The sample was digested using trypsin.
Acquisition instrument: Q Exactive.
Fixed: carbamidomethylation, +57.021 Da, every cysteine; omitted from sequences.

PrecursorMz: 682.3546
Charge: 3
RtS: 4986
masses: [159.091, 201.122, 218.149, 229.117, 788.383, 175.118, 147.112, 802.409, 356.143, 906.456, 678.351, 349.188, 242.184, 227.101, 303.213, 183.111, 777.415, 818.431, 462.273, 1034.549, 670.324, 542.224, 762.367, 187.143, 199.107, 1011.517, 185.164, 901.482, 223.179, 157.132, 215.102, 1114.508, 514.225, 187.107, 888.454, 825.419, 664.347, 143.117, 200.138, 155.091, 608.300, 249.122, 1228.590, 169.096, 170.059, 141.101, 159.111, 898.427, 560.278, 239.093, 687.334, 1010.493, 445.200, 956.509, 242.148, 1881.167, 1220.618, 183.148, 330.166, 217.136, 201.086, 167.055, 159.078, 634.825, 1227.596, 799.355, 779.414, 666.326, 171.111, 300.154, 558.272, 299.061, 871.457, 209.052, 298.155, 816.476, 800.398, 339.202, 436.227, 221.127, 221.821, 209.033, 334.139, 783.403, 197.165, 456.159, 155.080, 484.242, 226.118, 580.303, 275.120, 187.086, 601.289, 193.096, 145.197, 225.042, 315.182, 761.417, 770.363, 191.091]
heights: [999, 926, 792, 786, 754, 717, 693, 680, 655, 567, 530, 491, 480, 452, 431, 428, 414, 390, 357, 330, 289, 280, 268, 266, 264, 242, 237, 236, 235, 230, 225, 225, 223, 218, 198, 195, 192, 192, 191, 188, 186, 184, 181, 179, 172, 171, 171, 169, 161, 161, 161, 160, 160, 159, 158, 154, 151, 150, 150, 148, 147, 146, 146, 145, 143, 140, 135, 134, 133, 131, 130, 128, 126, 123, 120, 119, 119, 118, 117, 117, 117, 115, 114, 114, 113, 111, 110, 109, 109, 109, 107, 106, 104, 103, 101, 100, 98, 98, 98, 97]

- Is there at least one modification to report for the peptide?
  No, none.

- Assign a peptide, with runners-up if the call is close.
  LDLKPEEWKEVTDLMAK
Estimated confidence: confident

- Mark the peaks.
  147.112 y1
159.091 immonium W
200.138 y2-18
201.122 a2
218.149 y2
229.117 b2
330.166 internal EVT
349.188 y3
356.143 internal PEE
462.273 y4
542.224 internal PEEW
560.278 y5-17
634.825 b10^2
666.326 y11-18^2
678.351 y6
777.415 y7
788.383 y13^2
799.355 internal PEEWKE
888.454 y8-18
906.456 y8
1011.517 b8
1034.549 y9
1220.618 y10

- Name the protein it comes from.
  Uncharacterized protein (NITMOv2_0040, A0A0K2G6L0), residues 54 to 70.

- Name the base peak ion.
  The ion at m/z 159.091 is immonium W, corresponding to the immonium ion of tryptophan.